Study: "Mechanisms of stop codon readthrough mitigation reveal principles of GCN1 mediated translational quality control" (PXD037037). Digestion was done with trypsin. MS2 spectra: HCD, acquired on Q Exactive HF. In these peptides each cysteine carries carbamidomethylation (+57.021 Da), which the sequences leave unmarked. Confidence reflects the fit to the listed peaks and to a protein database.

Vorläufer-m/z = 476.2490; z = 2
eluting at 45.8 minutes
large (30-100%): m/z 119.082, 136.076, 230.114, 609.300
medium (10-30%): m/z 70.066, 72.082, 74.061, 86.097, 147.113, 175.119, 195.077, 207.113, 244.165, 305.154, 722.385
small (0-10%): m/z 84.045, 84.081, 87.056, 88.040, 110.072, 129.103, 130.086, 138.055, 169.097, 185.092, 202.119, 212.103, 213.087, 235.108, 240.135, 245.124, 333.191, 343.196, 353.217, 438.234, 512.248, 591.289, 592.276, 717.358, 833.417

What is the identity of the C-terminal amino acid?
Arginine, symbol R.

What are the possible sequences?
1. TQLPSYSR | 0.99

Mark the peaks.
y1	175.12
y4	512.25
y5	609.30
y5++	305.15
y6	722.39
b2	230.11
b3	343.20
y2-NH3	245.12
y5-H2O	591.29
y5-NH3	592.28
y7-NH3	833.42
b2-H2O	212.10
b2-NH3	213.09
a1	74.06
a2	202.12
PS internal	185.09
imm(P)	70.07
imm(Q-NH3)	84.05
imm(L/I)	86.10
imm(Y)	136.08

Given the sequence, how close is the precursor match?
Against the calculated m/z of 476.2483, the error is +1.4 ppm.

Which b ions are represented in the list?
b2 and b3.

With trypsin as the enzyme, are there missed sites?
No, none.